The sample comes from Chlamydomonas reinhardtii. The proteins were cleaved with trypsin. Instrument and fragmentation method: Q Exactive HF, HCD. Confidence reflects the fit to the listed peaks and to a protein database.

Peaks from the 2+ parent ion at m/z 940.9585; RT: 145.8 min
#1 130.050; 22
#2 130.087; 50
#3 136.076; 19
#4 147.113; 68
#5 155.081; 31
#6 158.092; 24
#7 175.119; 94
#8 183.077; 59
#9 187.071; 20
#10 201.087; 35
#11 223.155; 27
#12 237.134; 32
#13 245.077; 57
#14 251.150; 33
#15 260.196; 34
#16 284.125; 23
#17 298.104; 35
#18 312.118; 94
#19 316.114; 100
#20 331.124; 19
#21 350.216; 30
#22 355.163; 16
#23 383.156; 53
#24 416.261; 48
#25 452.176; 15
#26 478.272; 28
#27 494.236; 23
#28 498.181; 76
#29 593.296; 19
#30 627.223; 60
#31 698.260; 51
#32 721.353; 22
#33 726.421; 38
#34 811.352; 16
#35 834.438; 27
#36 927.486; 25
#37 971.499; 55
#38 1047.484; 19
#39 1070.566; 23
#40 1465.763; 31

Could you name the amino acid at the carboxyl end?
K (lysine).

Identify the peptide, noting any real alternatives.
[-17.0265]-QAEADEALVHIQDSMLK [high]

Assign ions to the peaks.
130.087 -> y1-NH3, 147.113 -> y1, 155.081 -> a2, 183.077 -> b2, 187.071 -> AD internal, 201.087 -> AE internal, 223.155 -> HI-CO internal, 237.134 -> VH internal, 245.077 -> DE internal, 251.150 -> HI internal, 260.196 -> y2, 284.125 -> a3, 298.104 -> EAD-H2O internal, 312.118 -> b3, 316.114 -> EAD internal, 331.124 -> QDS internal, 350.216 -> LVH internal, 355.163 -> a4, 383.156 -> b4, 478.272 -> y4, 494.236 -> HIQD internal, 498.181 -> b5, 593.296 -> y5, 627.223 -> b6, 698.260 -> b7, 721.353 -> y6, 811.352 -> b8, 834.438 -> y7, 971.499 -> y8, 1047.484 -> b10, 1070.566 -> y9